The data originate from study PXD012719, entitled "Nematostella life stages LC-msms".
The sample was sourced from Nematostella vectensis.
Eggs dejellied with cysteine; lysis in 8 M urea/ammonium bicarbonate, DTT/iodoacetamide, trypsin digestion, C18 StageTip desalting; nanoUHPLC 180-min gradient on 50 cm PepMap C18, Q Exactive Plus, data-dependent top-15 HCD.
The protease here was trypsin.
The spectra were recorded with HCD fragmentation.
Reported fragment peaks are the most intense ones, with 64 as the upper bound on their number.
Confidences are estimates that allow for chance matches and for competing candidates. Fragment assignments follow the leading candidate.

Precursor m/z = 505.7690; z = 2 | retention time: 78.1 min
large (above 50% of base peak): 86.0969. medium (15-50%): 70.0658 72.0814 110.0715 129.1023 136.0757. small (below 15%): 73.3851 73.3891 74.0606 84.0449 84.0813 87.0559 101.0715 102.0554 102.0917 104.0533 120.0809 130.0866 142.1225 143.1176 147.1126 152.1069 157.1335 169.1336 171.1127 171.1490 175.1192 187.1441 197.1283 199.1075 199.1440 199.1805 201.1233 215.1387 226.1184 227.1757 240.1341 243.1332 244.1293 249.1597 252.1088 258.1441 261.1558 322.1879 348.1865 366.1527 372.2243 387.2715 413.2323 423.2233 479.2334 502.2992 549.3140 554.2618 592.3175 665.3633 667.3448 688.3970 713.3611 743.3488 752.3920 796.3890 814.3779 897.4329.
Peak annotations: 147.1126: y1, 423.2233: y3, 554.2618: y4, 667.3448: y5, 796.3890: y6, 897.4329: y7, 215.1387: b2, 129.1023: y1-H2O, 130.0866: y1-NH3, 258.1441: y2-H2O, 197.1283: b2-H2O, 187.1441: a2, 74.0606: Imm-T, 84.0449: Imm-E-H2O, 84.0813: Imm-K-NH3, 86.0969: Imm-L/I, 102.0554: Imm-E, 104.0533: Imm-M, 120.0809: Imm-F
Peptide call: LTELMFEK - 0.90
Calculated monoisotopic mass: 1009.5154 Da | Explained intensity: 46% | Source protein: Actin-like protein 6A (NEMVEDRAFT_v1g157748, A7REX7) | Taxon: Nematostella vectensis | Measured neutral mass: 1009.523 Da